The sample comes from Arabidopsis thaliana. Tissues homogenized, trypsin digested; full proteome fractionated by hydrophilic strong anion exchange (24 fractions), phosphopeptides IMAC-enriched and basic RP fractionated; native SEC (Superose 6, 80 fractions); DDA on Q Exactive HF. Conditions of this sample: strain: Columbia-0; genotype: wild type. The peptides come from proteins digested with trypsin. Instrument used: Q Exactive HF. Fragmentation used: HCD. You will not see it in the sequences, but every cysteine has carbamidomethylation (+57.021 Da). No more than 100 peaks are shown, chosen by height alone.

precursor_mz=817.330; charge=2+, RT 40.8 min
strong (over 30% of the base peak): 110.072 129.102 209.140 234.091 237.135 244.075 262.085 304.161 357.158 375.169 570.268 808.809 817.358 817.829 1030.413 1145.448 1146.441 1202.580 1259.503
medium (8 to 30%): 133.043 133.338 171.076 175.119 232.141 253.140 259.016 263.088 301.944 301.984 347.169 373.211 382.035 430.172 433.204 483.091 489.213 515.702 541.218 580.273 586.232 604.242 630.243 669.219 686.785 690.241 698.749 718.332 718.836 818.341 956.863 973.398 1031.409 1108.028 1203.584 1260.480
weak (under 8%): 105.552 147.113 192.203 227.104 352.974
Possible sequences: {"CTINN[+0.9840]GGCWHEER": "99%"}
Chemical formula: C65H96N22O24S2 | Explained intensity: 57% | Bond coverage: 9 of 12 | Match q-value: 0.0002 | Neutral mass: 1632.645 Da
Fragment matches:
* 110.072 = imm H
* 133.043 = a1
* 175.119 = y1
* 234.091 = a2
* 244.075 = b2-H2O
* 262.085 = b2
* 263.088 = b2 iso1
* 304.161 = y2
* 347.169 = a3
* 357.158 = b3-H2O
* 375.169 = b3
* 433.204 = y3
* 489.213 = b4
* 515.702 = y8++
* 570.268 = y4
* 586.232 = b5-H2O
* 604.242 = b5
* 630.243 = y10++
* 686.785 = y11++
* 808.809 = parent-NH3++
* 973.398 = y7
* 1030.413 = y8
* 1031.409 = y8 iso1
* 1145.448 = y9
* 1146.441 = y9 iso1
* 1259.503 = y10